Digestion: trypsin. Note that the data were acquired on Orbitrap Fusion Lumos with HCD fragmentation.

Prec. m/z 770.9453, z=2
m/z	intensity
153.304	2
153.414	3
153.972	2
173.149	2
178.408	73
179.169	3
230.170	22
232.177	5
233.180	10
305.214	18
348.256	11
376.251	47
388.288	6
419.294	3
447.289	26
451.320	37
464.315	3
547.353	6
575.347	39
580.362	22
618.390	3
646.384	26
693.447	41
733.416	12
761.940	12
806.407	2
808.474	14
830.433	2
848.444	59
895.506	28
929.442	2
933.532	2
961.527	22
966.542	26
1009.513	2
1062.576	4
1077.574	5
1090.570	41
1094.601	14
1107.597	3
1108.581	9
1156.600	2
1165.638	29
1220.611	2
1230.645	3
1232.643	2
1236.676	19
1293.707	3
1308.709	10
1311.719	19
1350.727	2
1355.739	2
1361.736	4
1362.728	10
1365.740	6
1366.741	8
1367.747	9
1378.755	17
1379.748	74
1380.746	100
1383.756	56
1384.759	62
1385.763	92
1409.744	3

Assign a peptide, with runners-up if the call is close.
- [TMTpro]-AAQASDLEK[TMTpro] | secure

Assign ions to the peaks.
451.320 = y1, 580.362 = y2, 693.447 = y3, 808.474 = y4, 895.506 = y5, 966.542 = y6, 1094.601 = y7, 1165.638 = y8, 376.251 = b1, 447.289 = b2, 575.347 = b3, 646.384 = b4, 733.416 = b5, 848.444 = b6, 961.527 = b7, 1090.570 = b8, 1077.574 = y7-17, 830.433 = b6-18, 348.256 = a1, 419.294 = a2, 547.353 = a3, 618.390 = a4, 933.532 = a7, 1062.576 = a8, 761.940 = parent-18^2, 305.214 = tag ion

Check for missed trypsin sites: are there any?
There are none.

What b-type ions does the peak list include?
b1, b2, b3, b4, b5, b6, b7 and b8.

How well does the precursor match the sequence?
The expected m/z is 770.9450, making the error +0.4 ppm.

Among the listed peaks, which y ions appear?
y1, y2, y3, y4, y5, y6, y7 and y8.